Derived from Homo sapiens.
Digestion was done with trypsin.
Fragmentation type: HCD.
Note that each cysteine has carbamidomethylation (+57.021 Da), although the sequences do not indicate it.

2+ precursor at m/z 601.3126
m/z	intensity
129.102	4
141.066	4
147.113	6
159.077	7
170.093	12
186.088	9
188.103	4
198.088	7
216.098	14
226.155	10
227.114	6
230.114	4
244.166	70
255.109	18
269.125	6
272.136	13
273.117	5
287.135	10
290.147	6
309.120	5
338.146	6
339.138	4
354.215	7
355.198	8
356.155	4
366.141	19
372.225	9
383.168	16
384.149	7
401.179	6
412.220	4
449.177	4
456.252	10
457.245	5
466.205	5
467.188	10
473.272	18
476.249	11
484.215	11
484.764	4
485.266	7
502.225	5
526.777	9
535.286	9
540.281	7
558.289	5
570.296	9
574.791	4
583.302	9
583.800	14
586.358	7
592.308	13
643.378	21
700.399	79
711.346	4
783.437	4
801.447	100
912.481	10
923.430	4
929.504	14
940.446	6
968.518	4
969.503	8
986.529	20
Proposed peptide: GGTGQTGGLTQPK [confident]
Mods: none
Elemental formula: C49H84N16O19
Precursor mass error: +0.7 ppm
Protein's organism: Homo sapiens
Neutral mass: 1200.611 Da
Residues whose order the peaks leave open: G1-T3
Labelled peaks:
y1-H2O 129.102
int(GT-H2O) 141.066
y1 147.113
int(GT) 159.077
int(GQ) 186.088
a3 188.103
b3-H2O 198.088
b3 216.098
y2-H2O 226.155
int(QT) 230.114
y2 244.166
b4-H2O 255.109
int(TGQ-H2O) 269.125
b4 273.117
int(TGQ) 287.135
y3-H2O 354.215
y3-NH3 355.198
y3 372.225
b5-H2O 383.168
b5-NH3 384.149
b5 401.179
y4 473.272
b6-H2O 484.215
y10-H2O²⁺ 484.764
b6 502.225
y11-H2O²⁺ 535.286
y5 586.358
parent-H2O²⁺ 592.308
y6 643.378
y7 700.399
b9-H2O 711.346
y8-H2O 783.437
y8 801.447
y9-NH3 912.481
y9 929.504
b11-H2O 940.446
y10-H2O 968.518
y10-NH3 969.503
y10 986.529